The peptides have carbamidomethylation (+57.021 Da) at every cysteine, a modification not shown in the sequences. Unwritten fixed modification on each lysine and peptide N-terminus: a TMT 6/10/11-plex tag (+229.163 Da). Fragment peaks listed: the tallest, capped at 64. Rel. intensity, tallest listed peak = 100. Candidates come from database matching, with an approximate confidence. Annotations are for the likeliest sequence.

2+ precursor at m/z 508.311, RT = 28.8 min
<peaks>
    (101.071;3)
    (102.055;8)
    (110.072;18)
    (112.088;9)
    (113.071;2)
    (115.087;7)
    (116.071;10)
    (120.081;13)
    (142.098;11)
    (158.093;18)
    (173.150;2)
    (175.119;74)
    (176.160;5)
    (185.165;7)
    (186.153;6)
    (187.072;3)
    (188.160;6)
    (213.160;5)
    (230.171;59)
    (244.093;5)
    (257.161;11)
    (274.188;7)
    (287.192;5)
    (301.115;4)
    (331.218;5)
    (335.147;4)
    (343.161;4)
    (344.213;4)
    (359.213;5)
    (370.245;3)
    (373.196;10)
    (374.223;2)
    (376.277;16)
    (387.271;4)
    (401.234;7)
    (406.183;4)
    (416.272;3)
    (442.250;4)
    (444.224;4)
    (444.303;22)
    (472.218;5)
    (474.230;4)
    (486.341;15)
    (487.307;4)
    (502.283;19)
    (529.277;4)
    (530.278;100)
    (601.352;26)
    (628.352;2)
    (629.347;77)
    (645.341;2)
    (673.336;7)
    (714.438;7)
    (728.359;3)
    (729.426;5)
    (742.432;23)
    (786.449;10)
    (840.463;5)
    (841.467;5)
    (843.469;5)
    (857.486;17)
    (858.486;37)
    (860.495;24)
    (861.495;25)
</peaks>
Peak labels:
- 530.28: b4
- 629.35: b5
- 175.12: y1
- 230.17: whole tag
- 601.35: a5
- 742.43: b6
- 502.28: a4
- 158.09: y1-NH3
- 486.34: y4
- 257.16: y2-NH3
- 112.09: imm(R-NH3)
- 102.06: imm(E)
- 185.17: internal-VI-CO
- 274.19: y2
- 401.23: b3
- 714.44: a6
- 244.09: internal-GGE
- 729.43: y7
- 287.19: b1
- 213.16: internal-VI
- 344.21: b2
- 387.27: y3
- 343.16: internal-GGEV
- 370.25: y3-NH3
- 187.07: internal-GE
Proposed peptides:
1. GGGEVIVR | 0.99
Mods: only the fixed ones | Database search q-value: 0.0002 | Protein match: RNA 3'-terminal phosphate cyclase (RtcA, Q9D7H3) | Protein positions: 164-171 | Species: Mus musculus | Precursor neutral mass: 1014.607 Da

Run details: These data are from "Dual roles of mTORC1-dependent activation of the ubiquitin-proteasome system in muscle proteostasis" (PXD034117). Derived from Mus musculus. Recorded for this sample: material: skeletal muscle. Proteins were digested with trypsin. Measurements were performed with Q Exactive HF as the instrument.